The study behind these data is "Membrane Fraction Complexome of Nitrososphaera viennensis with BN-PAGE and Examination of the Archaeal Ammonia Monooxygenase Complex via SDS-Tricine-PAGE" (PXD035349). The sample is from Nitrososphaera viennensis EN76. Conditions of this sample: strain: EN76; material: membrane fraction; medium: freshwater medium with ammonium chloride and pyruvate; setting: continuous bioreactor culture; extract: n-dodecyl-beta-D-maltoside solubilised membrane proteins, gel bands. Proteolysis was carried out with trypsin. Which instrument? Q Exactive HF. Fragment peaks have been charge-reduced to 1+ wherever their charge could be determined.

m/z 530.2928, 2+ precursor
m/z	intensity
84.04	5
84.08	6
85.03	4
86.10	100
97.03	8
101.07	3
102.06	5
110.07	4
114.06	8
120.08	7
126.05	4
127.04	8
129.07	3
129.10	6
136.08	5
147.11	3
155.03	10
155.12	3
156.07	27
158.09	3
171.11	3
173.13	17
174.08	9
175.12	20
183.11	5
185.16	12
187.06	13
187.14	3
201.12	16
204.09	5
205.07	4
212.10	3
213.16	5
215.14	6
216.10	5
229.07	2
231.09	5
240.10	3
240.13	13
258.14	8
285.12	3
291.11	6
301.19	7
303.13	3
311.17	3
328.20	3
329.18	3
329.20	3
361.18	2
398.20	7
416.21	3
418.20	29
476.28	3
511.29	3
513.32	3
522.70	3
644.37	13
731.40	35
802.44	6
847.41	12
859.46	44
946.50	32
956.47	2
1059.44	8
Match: LSGASIIGADR
How sure: very high
PTMs: none
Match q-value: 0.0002
Taxon: Nitrososphaera viennensis
Precursor neutral mass: 1058.571 Da
Annotated peaks: 86.10 is immonium L/I, 101.07 is internal GA-CO, 129.07 is internal GA, 158.09 is y1-NH3, 171.11 is internal IG, 173.13 is a2, 175.12 is y1, 183.11 is b2-H2O, 201.12 is b2, 216.10 is internal SGA, 240.13 is b3-H2O, 258.14 is b3, 301.19 is a4, 303.13 is internal SGAS, 311.17 is b4-H2O, 329.18 is b4, 361.18 is y3, 398.20 is b5-H2O, 416.21 is b5, 418.20 is y4, 511.29 is b6-H2O, 644.37 is y6, 731.40 is y7, 802.44 is y8, 859.46 is y9, 946.50 is y10